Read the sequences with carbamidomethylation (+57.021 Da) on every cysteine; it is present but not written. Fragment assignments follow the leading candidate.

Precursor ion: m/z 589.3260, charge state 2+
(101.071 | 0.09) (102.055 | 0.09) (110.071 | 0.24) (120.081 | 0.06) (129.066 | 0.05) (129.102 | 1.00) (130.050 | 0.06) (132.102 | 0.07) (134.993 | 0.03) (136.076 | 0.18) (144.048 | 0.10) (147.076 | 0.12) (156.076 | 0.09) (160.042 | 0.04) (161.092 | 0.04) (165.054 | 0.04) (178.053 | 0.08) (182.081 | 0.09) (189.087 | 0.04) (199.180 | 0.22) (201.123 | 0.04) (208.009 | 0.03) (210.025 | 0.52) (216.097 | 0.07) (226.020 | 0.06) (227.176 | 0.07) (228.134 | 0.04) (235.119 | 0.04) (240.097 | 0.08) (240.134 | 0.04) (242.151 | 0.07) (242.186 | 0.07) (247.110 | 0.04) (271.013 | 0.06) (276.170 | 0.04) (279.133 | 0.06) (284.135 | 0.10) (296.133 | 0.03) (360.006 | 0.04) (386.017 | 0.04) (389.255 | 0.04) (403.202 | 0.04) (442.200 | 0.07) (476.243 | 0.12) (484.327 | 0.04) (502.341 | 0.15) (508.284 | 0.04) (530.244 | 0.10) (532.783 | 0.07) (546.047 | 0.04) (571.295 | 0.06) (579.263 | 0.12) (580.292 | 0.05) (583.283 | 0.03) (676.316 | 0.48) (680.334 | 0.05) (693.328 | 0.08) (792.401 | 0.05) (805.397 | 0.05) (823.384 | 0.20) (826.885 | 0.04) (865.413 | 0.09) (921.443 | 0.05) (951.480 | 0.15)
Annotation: y1 at 147.076 | y2 at 284.135 | y4 at 442.200 | y5 at 579.263 | y6 at 676.316 | y7 at 823.384 | y8 at 951.480 | y8 2+ at 476.243 | y9 2+ at 532.783 | b2 at 227.176 | b4 at 502.341 | y1-H2O at 129.066 | y1-NH3 at 130.050 | b4-H2O at 484.327 | a2 at 199.180 | internal HSA at 296.133 | internal LKF at 389.255 | internal PHSAH at 530.244 | imm(Q) at 101.071 | imm(H) at 110.071 | imm(F) at 120.081
Candidate sequences: {"ILKFPHSAHQ": 0.99}
PTMs: none; Molecular formula: C55H84N16O13; Error: -2.5 ppm; Matched intensity: 40%; Protein: Large ribosomal subunit protein eL14 (RPL14, P50914); Position in protein: 61-70; Organism: Homo sapiens; Measured neutral mass: 1176.637 Da; Cleavage: one end was not made by the enzyme

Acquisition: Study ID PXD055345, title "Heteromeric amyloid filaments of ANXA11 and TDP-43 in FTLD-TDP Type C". Material from Homo sapiens was analysed. Sample details: material: prefrontal cortex, sarkosyl-insoluble filament extract; clinical group: FTLD-TDP type C; extract: sarkosyl-insoluble, chymotrypsin digest; fraction: 1. Digested with chymotrypsin. Instrument used: Q Exactive Plus. Fragmentation used: HCD.